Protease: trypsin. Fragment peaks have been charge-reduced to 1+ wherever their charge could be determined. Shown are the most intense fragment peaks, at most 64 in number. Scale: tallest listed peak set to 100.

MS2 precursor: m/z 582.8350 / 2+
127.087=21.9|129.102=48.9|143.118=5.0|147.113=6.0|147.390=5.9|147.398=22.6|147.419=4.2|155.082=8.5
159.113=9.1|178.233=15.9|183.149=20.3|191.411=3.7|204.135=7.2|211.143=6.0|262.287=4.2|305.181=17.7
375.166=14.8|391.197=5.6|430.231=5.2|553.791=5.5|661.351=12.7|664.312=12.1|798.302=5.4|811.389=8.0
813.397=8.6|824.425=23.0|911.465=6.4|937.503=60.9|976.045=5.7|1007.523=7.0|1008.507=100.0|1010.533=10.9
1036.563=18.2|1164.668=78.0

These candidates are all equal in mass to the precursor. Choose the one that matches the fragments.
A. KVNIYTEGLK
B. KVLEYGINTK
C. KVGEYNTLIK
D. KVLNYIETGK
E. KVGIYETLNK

Choice D, KVLNYIETGK. Tally of matched b and y ions: 3 for A, 4 for B, 3 for C, 6 for D and 3 for E.

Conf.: 99%
Annotated peaks: {"y1-H2O": 129.10, "y1": 147.11, "y2": 204.14, "b2-NH3": 211.14, "y3": 305.18, "internal LNY": 391.20, "y7": 824.43, "y8": 937.50, "y9": 1036.56, "parent": 1164.67}